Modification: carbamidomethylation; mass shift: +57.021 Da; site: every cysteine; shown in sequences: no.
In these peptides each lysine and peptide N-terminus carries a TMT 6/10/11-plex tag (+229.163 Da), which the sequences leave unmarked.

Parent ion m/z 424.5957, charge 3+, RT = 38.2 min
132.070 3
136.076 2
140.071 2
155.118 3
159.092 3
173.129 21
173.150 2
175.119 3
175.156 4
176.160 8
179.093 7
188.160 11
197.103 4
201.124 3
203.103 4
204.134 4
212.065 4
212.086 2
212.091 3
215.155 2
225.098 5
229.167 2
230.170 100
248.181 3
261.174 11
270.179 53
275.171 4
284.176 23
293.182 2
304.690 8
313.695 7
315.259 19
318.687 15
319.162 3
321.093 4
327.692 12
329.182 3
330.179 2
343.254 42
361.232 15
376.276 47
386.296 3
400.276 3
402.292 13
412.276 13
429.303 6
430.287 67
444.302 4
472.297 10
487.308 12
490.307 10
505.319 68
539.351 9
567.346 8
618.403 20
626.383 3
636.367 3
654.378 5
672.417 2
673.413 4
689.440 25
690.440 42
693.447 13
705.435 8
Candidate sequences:
* LSHSIEK - 99%
Modifications: only the fixed ones
Formula: C51[13C]8H100N12[15N]2O16
Precursor error: +0.1 ppm
Share of listed intensity explained: 63%
Protein match: Retinol dehydrogenase 7 (Rdh7, O88451)
Location: 218-224
Neutral mass: 1270.765 Da
Order taken from the database: none
Explained peaks:
mz,ion
173.13,SI-CO internal
197.10,SH-CO internal
201.12,SI internal
225.10,SH internal
230.17,tag ion
275.17,b3-H2O++
284.18,b3++
315.26,a1+
318.69,b4-H2O++
327.69,b4++
343.25,b1+
376.28,y1+
402.29,a2+
412.28,b2-H2O+
430.29,b2+
487.31,y2-H2O+
505.32,y2+
539.35,a3+
567.35,b3+
618.40,y3+
626.38,a4+
636.37,b4-H2O+
654.38,b4+
705.44,y4+

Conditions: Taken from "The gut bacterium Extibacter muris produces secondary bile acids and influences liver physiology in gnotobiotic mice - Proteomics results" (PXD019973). The sample analysed here came from Mus musculus. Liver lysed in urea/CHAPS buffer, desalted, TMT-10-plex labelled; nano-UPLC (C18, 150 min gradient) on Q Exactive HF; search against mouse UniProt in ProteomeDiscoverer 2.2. Sample details: material: liver. Digestion: trypsin. Measured on Q Exactive HF.